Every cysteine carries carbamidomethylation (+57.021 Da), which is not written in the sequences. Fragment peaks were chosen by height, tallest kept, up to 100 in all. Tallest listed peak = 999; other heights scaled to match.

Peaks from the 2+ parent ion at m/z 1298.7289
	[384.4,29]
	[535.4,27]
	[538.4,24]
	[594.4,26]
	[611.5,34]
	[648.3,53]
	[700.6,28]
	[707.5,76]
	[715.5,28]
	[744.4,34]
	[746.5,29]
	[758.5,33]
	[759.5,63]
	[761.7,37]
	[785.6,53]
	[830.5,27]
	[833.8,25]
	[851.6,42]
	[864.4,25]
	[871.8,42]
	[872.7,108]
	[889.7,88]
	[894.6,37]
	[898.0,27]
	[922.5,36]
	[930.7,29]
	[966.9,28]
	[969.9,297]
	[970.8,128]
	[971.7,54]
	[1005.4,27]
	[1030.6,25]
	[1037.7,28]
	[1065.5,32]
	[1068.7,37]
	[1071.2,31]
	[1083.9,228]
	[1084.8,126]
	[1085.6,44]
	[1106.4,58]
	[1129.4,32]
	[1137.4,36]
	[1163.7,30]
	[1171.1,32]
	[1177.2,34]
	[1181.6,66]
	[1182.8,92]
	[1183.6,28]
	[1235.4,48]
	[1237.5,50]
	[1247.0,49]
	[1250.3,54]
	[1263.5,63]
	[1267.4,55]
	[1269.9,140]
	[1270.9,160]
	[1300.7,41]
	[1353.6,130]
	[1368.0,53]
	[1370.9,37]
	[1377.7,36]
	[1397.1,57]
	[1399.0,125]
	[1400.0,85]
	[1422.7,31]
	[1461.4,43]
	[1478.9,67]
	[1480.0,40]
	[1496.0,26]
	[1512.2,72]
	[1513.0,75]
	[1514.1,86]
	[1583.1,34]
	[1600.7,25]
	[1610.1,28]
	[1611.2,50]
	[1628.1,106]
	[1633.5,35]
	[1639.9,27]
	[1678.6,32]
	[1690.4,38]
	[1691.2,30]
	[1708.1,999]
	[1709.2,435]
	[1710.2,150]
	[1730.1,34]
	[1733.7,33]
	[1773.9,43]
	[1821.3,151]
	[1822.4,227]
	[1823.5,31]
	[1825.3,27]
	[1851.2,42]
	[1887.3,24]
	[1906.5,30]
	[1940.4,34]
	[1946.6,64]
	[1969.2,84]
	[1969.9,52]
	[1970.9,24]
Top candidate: QNVSSLFLPVIESVNPCLILVVR
How sure: 0.99
Modifications: only the fixed ones | Chemical formula: C118H198N30O33S | Precursor error: -1.0 ppm | Bond coverage: 10 of 22 | From protein: Probable E3 ubiquitin-protein ligase HERC4 (HERC4, Q5GLZ8) | Location: 692-714 | Measured neutral mass: 2595.443 Da | Order not shown by the fragments: Q1-F7, C17-R23
Fragment assignments: [(611.5, "b6-H2O"), (758.5, "b7-H2O"), (759.5, "b7-NH3"), (871.8, "b8-H2O"), (872.7, "y7"), (889.7, "b8"), (969.9, "y8"), (970.8, "y8 isotope"), (1068.7, "b10-NH3"), (1083.9, "y9"), (1084.8, "y9 isotope"), (1182.8, "y10"), (1269.9, "y11"), (1399.0, "y12"), (1400.0, "y12 isotope"), (1496.0, "b14-H2O"), (1512.2, "y13"), (1514.1, "b14"), (1610.1, "b15-H2O"), (1611.2, "y14"), (1628.1, "b15"), (1708.1, "y15"), (1709.2, "y15 isotope"), (1821.3, "y16")]

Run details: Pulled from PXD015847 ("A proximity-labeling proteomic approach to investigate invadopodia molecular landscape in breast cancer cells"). The sample comes from Homo sapiens. BioID proximity biotinylation was used to map the in-cell neighbours of the invadopodia protein Tks5 in MDA-MB-231 breast cancer cells seeded on gelatin. Biotinylated proteins captured from cells expressing full-length Tks5-BirA*, PX-domain-deleted Tks5-BirA* (short form, not localized to invadopodia) or BirA* alone were compared by label-free quantification, with biological duplicates each injected three times. Proteins were cut into peptides with trypsin. Data were collected on LTQ Orbitrap Velos. Low-resolution MS/MS; allow 0.5 m/z on fragment masses.